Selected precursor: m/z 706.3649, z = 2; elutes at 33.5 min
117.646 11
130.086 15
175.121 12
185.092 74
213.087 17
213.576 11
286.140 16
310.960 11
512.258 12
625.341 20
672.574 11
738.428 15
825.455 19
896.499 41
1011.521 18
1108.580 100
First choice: TTTPDASLLEHAR, 99%
PTMs: none; Error: +3.5 ppm; Share of listed intensity explained: 85%; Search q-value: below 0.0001; Measured neutral mass: 1410.715 Da
Ion assignments: 175.121 [y1] | 512.258 [y4] | 625.341 [y5] | 738.428 [y6] | 825.455 [y7] | 896.499 [y8] | 1011.521 [y9] | 1108.580 [y10] | 185.092 [b2-H2O] | 286.140 [b3-H2O] | 213.087 [PD internal]

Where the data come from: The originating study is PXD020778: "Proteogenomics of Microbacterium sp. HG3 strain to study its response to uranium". Sample origin: Microbacterium sp. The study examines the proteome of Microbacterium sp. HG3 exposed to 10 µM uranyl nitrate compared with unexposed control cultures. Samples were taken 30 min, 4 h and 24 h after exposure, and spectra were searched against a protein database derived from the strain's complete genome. Cleaved with trypsin. The peptides were measured on Q Exactive HF.